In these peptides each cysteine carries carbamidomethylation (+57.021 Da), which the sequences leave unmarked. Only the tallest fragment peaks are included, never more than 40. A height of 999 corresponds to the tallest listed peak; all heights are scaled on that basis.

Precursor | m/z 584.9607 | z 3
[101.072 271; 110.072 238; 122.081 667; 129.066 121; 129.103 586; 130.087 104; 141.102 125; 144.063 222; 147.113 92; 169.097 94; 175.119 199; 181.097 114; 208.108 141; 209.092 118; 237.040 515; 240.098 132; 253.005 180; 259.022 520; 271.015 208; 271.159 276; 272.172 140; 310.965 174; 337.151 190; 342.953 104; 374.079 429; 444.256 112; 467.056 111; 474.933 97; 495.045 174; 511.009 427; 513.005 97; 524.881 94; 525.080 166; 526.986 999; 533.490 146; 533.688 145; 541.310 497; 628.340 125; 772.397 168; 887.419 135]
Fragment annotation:
101.072 → a1
175.119 → y1
208.108 → b2-H2O
209.092 → b2-NH3
271.159 → y5 2+
272.172 → y2
337.151 → b3-NH3
444.256 → y4
541.310 → y5
628.340 → y6
772.397 → y8
887.419 → y9
Call: QPQKQQQDGSSPTAPR 0.90
Formula: C71H117N25O27; Theoretical neutral mass: 1751.8551 Da; Precursor mass error: +3.0 ppm; Explained intensity: 25%; Bond coverage: 7 of 15; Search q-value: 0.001; Residues whose order the peaks leave open: Q1-Q7, G9-S10, T13-A14

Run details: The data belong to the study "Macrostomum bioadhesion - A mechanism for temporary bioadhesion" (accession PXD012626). Derived from Macrostomum lignano. Recorded for this sample: strain: DV1. Enzymatic digestion was performed using trypsin. Instrument = Q Exactive; fragmentation = HCD.